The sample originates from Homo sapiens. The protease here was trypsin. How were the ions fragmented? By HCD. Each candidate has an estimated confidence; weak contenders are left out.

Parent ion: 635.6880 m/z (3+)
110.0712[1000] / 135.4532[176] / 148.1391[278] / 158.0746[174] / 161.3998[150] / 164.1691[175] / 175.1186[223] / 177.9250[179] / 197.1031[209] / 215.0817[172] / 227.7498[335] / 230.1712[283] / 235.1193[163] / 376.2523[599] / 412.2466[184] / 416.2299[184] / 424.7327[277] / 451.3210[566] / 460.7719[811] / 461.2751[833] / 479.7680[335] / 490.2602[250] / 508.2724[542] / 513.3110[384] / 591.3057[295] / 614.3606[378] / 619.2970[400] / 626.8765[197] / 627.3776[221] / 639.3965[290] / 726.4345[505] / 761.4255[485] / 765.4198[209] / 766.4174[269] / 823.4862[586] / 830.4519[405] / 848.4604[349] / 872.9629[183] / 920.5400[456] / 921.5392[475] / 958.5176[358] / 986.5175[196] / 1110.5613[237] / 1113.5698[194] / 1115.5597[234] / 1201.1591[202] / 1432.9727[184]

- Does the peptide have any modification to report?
  Yes, it carries a TMTpro tag on the N-terminus and a TMTpro tag on K12.

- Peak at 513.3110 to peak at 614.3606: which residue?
  The two peaks differ by 101.0496; this matches threonine (T), residue mass 101.0477.

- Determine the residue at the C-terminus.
  K, that is, lysine.

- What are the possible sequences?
  [+304.2071]-AHTFSHPPSSTK[+304.2071]
How sure: 99%
Close rivals: none in contention

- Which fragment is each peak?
  110.0712 imm. H, 235.1193 internal HP, 376.2523 b_1, 412.2466 y_5^2, 424.7327 b_5^2, 451.3210 y_1, 460.7719 y_6^2, 461.2751 y_6^2 isotope, 513.3110 b_2, 614.3606 b_3, 639.3965 y_3, 726.4345 y_4, 761.4255 b_4, 823.4862 y_5, 830.4519 b_5-H2O, 848.4604 b_5, 920.5400 y_6, 921.5392 y_6 isotope

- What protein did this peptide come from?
  TBC1 domain family member 4 (TBC1D4, O60343), residues 640 to 651.